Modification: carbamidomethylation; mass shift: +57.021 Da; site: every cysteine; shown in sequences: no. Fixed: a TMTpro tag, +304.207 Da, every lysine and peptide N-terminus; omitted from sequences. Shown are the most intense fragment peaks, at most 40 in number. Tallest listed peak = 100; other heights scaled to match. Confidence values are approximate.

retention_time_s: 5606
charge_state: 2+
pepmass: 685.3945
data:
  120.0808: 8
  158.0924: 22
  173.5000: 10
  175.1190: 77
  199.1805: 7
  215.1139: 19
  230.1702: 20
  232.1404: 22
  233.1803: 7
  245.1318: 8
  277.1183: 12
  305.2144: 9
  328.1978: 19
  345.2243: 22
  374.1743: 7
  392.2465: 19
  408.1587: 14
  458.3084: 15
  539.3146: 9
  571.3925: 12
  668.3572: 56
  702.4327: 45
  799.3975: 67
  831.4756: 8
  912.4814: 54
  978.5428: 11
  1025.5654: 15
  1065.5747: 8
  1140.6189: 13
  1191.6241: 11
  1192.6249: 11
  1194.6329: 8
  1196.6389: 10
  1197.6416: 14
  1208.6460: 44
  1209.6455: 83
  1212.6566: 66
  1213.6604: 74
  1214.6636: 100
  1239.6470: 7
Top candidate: SFEMLILGR
Posterior probability: 99%
Mods: only the fixed ones; Chemical formula: C56[13C]7H105N13[15N]2O16S; Monoisotopic mass: 1368.7760 Da; Mass error: -1.1 ppm; Matched intensity: 53%; Precursor neutral mass: 1368.774 Da
Peak identities: 120.0808 [imm F] | 158.0924 [y(1)-NH3+] | 175.1190 [y(1)+] | 215.1139 [y(2)-NH3+] | 232.1404 [y(2)+] | 245.1318 [int(ML)] | 277.1183 [int(FE)] | 305.2144 [whole tag] | 328.1978 [y(3)-NH3+] | 345.2243 [y(3)+] | 374.1743 [int(EML)] | 392.2465 [b(1)+] | 408.1587 [int(FEM)] | 458.3084 [y(4)+] | 539.3146 [b(2)+] | 571.3925 [y(5)+] | 668.3572 [b(3)+] | 702.4327 [y(6)+] | 799.3975 [b(4)+] | 831.4756 [y(7)+] | 912.4814 [b(5)+] | 978.5428 [y(8)+] | 1025.5654 [b(6)+]

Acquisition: The biological material was derived from Rattus norvegicus. Recorded for this sample: material: whole brain. Digestion protease: trypsin. These are HCD spectra acquired on Orbitrap Fusion.